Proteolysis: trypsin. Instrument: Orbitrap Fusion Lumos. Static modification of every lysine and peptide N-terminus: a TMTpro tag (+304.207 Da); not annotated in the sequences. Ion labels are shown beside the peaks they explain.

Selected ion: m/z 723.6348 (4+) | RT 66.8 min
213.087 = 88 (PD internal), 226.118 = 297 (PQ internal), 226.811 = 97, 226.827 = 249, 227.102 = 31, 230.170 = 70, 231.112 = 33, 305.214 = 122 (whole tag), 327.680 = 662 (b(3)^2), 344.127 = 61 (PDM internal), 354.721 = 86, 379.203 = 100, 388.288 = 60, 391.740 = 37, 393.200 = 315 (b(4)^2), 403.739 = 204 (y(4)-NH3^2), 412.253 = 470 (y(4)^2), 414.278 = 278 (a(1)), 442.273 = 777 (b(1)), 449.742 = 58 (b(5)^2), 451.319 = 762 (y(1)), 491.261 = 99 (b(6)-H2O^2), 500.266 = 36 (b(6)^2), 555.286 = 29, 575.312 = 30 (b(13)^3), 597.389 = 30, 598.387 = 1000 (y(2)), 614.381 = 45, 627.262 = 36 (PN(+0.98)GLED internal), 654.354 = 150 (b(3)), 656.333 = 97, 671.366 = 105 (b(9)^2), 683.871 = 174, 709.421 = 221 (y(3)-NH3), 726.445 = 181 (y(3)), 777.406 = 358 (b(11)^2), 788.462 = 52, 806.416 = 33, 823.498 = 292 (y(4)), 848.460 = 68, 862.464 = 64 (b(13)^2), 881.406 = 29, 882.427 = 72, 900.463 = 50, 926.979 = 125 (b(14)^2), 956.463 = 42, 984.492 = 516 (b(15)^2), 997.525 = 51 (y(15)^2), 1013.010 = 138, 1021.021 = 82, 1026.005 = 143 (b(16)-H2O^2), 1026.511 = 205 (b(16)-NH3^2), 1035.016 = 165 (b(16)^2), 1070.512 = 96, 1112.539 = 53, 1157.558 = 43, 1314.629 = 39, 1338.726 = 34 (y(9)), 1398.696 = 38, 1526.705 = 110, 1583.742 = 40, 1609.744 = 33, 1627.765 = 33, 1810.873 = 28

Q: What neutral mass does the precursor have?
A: By the relation M = (m/z − 1.00728) × 4, M is 2890.510 Da.

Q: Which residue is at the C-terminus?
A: Lysine, i.e. K.

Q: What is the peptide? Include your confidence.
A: HPDMLTSVRPN(+0.98)GLEDTPQFK (0.98)